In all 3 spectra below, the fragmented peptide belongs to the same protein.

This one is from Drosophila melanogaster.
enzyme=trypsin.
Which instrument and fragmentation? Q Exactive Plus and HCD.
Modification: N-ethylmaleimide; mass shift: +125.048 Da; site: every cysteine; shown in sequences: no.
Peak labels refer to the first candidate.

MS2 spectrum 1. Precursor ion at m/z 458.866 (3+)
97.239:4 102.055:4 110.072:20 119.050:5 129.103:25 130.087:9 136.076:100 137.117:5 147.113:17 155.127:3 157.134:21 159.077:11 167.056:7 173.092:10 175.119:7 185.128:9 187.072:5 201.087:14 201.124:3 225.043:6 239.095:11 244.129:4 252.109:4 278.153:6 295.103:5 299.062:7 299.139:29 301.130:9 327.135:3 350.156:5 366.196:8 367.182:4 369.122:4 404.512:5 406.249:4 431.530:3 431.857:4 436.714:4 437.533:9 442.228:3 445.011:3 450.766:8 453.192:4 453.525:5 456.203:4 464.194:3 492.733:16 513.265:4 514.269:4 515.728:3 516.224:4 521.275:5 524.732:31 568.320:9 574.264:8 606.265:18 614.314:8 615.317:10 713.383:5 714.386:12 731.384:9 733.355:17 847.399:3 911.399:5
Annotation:
* 102.055 = E immonium
* 110.072 = H immonium
* 129.103 = y1-18
* 130.087 = y1-17
* 136.076 = Y immonium
* 147.113 = y1
* 244.129 = internal DK
* 252.109 = internal HN
* 278.153 = y2
* 299.139 = a2
* 301.130 = internal YH
* 327.135 = b2
* 350.156 = y8^3+
* 404.512 = y9^3+
* 406.249 = y3
* 437.533 = p-64^3+
* 453.192 = p-17^3+
* 453.525 = p-17^3+ 13C
* 456.203 = y7^2+
* 464.194 = b3
* 492.733 = y8-64^2+
* 515.728 = y8-18^2+
* 516.224 = y8-17^2+
* 521.275 = y4
* 524.732 = y8^2+
* 574.264 = y9-64^2+
* 606.265 = y9^2+
* 733.355 = y6-64
* 847.399 = y7-64
* 911.399 = y7
Ranking:
* YYHNEM(ox)DKMK	99%

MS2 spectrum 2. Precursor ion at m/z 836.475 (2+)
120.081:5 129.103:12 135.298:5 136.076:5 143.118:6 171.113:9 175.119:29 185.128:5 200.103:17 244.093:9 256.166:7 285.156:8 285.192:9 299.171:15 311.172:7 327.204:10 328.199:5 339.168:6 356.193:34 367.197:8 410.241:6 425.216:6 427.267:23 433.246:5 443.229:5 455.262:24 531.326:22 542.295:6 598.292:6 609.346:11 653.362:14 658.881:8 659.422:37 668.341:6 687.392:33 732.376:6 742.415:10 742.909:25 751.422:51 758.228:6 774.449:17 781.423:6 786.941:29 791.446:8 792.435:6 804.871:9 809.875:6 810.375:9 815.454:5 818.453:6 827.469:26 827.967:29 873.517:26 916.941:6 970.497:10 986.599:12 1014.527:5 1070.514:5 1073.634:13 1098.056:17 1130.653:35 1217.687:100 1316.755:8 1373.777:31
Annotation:
* 143.118 = a2
* 171.113 = b2
* 175.119 = y1
* 200.103 = internal AQ
* 285.156 = internal QGV
* 299.171 = b3
* 328.199 = a4
* 339.168 = b4-17
* 356.193 = b4
* 427.267 = a5
* 455.262 = b5
* 531.326 = y5
* 542.295 = b6
* 609.346 = y12^2+
* 658.881 = y13^2+
* 659.422 = y6
* 668.341 = b8-18
* 687.392 = y14^2+
* 742.415 = y15-18^2+
* 742.909 = y15-17^2+
* 751.422 = y15^2+
* 774.449 = y7
* 781.423 = b9-18
* 786.941 = y16^2+
* 827.469 = p-18^2+
* 827.967 = p-17^2+
* 873.517 = y8
* 986.599 = y9
* 1073.634 = y10
* 1130.653 = y11
* 1217.687 = y12
* 1316.755 = y13
* 1373.777 = y14
Ranking:
* VAQGVSGSIVDKGSVLR	99%

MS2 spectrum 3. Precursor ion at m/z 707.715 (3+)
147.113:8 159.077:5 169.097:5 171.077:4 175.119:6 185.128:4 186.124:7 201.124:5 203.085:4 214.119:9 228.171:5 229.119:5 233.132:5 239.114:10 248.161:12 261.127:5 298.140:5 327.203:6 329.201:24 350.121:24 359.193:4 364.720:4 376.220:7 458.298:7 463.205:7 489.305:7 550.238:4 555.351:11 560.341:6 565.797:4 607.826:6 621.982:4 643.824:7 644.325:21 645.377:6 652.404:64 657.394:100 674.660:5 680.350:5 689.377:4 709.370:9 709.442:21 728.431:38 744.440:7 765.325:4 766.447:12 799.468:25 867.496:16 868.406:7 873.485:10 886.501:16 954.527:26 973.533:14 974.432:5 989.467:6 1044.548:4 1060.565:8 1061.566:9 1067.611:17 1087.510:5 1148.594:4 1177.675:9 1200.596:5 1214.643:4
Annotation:
* 147.113 = y1
* 159.077 = internal SA
* 169.097 = internal AP
* 185.128 = internal AI
* 186.124 = internal VN-28
* 201.124 = internal VE-28
* 214.119 = internal VN
* 228.171 = b2
* 229.119 = internal VE
* 248.161 = y2
* 329.201 = y6^2+
* 359.193 = y3-17
* 364.720 = y7^2+
* 376.220 = y3
* 489.305 = y4
* 560.341 = y5
* 565.797 = b11-18^2+
* 645.377 = b6
* 657.394 = y6
* 728.431 = y7
* 744.440 = b7
* 799.468 = y8
* 873.485 = b8
* 886.501 = y9
* 973.533 = y10
* 1060.565 = y11
* 1061.566 = b10
* 1148.594 = b11
Ranking:
* VKVNGFVESTSSSAAPAIQTK	99%

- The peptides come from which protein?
  Inosine-5'-monophosphate dehydrogenase (ras, Q07152).

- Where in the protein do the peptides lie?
  VKVNGFVESTSSSAAPAIQTK (7-27), YYHNEMDKMK (452-461), VAQGVSGSIVDKGSVLR (462-478).

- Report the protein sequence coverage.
  Residues covered: 48; residues in the protein: 537; coverage: 9%.